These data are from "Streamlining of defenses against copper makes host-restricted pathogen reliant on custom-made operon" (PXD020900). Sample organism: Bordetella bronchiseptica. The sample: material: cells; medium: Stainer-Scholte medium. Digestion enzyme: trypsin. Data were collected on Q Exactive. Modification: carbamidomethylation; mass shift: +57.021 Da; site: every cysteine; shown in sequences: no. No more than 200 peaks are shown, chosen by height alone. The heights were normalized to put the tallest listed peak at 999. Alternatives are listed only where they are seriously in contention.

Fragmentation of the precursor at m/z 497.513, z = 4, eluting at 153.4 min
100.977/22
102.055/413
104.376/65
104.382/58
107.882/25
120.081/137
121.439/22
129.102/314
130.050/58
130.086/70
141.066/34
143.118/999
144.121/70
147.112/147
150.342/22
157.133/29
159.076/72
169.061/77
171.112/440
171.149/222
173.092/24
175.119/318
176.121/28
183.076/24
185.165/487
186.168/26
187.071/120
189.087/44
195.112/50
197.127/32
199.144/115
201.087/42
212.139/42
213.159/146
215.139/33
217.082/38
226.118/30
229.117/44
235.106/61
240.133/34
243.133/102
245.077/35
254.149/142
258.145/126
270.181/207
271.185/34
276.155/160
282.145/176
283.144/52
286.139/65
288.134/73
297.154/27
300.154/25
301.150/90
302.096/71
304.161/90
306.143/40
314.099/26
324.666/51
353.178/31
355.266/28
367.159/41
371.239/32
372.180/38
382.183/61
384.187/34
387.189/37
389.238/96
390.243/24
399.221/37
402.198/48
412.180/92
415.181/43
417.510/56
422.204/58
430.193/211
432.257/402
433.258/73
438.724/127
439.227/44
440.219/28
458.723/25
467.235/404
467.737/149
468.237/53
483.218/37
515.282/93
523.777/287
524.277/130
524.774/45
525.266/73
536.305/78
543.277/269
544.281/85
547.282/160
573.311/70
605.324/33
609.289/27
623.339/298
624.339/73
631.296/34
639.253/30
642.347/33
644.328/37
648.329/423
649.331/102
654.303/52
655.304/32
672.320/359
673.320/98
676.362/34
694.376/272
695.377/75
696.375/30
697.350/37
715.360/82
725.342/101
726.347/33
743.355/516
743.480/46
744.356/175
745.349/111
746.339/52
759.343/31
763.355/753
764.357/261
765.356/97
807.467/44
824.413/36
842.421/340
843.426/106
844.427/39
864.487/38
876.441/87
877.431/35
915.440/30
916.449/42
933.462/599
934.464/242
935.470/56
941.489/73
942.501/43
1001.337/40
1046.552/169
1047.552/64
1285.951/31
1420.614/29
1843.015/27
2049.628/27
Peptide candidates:
1. KGDELEAVVLGIDTDKER (99%)
Modified residues: none | Calculated monoisotopic mass: 1986.0269 Da | Explained intensity: 76% | Bonds covered: 15 of 17 | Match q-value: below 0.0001 | Species: Bordetella bronchiseptica | Neutral mass: 1986.023 Da | Stretches of unproven order: K1-D3
Interpreted peaks:
102.055 Imm-E
143.118 int(AV-28)
144.121 int(AV-28) isotope
171.112 int(AV)
171.149 int(VV-28)
173.092 int(EA-28)
175.119 y1
176.121 y1 isotope
183.076 int(EA-18)
185.165 int(VL-28)
186.168 int(VL-28) isotope
189.087 int(DT-28)
199.144 int(VV)
201.087 int(EA)
213.159 int(VL)
215.139 int(EL-28)
217.082 int(DT)
229.117 int(ID)
240.133 int(KE-18)
243.133 int(EL)
245.077 int(DE)
258.145 int(KE)
270.181 int(AVV)
271.185 int(AVV) isotope
282.145 int(EAV-18)
286.139 int(GID)
300.154 int(EAV)
301.150 b3
302.096 int(GDE)
304.161 y2
324.666 y5^2+
372.180 b7^2+
382.183 y6^2+
387.189 int(GIDT)
399.221 int(EAVV)
402.198 a4
412.180 b4-18
415.181 int(GDEL)
430.193 b4
432.257 y3
433.258 y3 isotope
438.724 y7^2+
439.227 y7^2+ isotope
458.723 y8-17^2+
467.235 y8^2+
467.737 y8^2+ isotope
468.237 y8^2+ 2nd isotope
515.282 a5
523.777 y9^2+
524.277 y9^2+ isotope
524.774 y9^2+ 2nd isotope
525.266 b5-18
543.277 b5
544.281 b5 isotope
547.282 y4
573.311 y10^2+
644.328 a6
648.329 y5
649.331 y5 isotope
654.303 b6-18
655.304 b6-18 isotope
672.320 b6
673.320 b6 isotope
715.360 a7
725.342 b7-18
726.347 b7-18 isotope
743.355 b7
744.356 b7 isotope
745.349 y6-18
763.355 y6
764.357 y6 isotope
765.356 y6 2nd isotope
824.413 b8-18
842.421 b8
843.426 b8 isotope
844.427 b8 2nd isotope
876.441 y7
933.462 y8
934.464 y8 isotope
935.470 y8 2nd isotope
941.489 b9
1046.552 y9
1047.552 y9 isotope